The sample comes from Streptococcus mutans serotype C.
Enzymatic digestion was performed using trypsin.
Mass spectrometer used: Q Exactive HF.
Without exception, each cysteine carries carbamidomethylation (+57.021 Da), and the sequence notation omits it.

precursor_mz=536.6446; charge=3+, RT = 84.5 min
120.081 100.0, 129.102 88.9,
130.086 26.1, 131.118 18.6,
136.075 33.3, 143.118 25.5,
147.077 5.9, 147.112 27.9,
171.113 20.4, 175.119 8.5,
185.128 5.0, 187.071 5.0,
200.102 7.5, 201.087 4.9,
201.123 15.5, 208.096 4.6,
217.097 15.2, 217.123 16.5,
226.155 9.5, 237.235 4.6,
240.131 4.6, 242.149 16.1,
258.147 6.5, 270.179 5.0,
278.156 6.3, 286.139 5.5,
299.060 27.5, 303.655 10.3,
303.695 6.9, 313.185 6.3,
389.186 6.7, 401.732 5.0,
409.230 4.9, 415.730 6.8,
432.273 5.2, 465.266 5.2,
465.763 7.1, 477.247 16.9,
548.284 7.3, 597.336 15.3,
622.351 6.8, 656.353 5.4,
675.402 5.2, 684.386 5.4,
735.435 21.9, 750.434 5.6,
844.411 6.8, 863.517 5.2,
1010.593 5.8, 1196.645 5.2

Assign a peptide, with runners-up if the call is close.
#1 LQAVADFKLLNTFK, very high

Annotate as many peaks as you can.
120.081 immonium F, 129.102 y1-18, 130.086 y1-17, 147.112 y1, 242.149 b2, 286.139 int. VAD, 313.185 b3, 432.273 y7^2+, 622.351 y5, 735.435 y6, 863.517 y7, 1010.593 y8, 1196.645 y10